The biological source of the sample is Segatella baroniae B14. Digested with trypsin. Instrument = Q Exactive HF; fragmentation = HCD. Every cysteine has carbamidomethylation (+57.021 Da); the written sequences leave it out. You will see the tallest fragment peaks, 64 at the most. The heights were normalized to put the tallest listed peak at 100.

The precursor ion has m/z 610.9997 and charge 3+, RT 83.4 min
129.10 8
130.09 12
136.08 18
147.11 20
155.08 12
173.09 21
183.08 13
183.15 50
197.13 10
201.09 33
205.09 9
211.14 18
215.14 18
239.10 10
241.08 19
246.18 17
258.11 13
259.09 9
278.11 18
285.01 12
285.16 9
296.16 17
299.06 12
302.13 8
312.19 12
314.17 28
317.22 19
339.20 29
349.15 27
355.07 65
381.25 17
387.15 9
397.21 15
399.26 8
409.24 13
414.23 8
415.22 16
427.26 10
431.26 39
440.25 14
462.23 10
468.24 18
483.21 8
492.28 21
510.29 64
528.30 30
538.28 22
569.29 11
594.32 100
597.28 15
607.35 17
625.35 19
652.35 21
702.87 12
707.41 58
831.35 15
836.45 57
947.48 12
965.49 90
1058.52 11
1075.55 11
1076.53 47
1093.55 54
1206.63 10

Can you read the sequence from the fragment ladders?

The precursor m/z of 610.9997 at charge 3+ translates to a neutral mass of 1829.977 Da.

Stepping through the y ions from the C-terminus, beginning from water plus a proton (19.018):
y1 147.11: +128.09 = K
y2 246.18: +99.07 = V
y3 317.22: +71.04 = A
y4 431.26: +114.04 = N
y5 594.32: +163.06 = Y
y6 707.41: +113.09 = L/I
y7 836.45: +129.04 = E
y8 965.49: +129.04 = E
y9 1093.55: +128.06 = Q
y10 1206.63: +113.08 = L/I
From the final y ion to the whole peptide (MH+): 624.35 = residues left unassigned

Series: b; read from: N-terminus; start: a proton (1.007):
b2 201.09: +200.08 = a gap that could be A + E
b3 314.17: +113.08 = L/I
b4 427.26: +113.09 = L/I
b5 528.30: +101.04 = T
b6 625.35: +97.05 = P

From these steps alone: [200.08 Da]LLTPLQEELYNAVK. L stands for leucine or isoleucine, which have the same mass.

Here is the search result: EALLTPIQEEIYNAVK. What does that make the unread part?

The gap of 200.08 is EA, calculated 200.080.
Total: 1829.977 Da calculated, 1829.977 Da from the precursor.

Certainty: 99%
Peak identities:
129.10  y1-H2O
130.09  y1-NH3
136.08  Imm-Y
147.11  y1
173.09  a2
183.08  b2-H2O
183.15  internal PI-CO
197.13  internal LT-H2O
201.09  b2
211.14  internal PI
215.14  internal LT
241.08  internal EE-H2O
246.18  y2
258.11  internal QE
259.09  internal EE
278.11  internal YN
285.16  internal NAV
296.16  b3-H2O
312.19  internal LTP
314.17  b3
317.22  y3
339.20  internal PIQ
349.15  internal YNA
387.15  internal QEE
399.26  a4
409.24  b4-H2O
414.23  y4-NH3
427.26  b4
431.26  y4
440.25  internal TPIQ
462.23  internal IYNA
468.24  internal PIQE
510.29  b5-H2O
528.30  b5
538.28  y9-H2O++
594.32  y5
607.35  b6-H2O
625.35  b6
652.35  y11++
702.87  y12++
707.41  y6
836.45  y7
947.48  y8-H2O
965.49  y8
1075.55  y9-H2O
1076.53  y9-NH3
1093.55  y9
1206.63  y10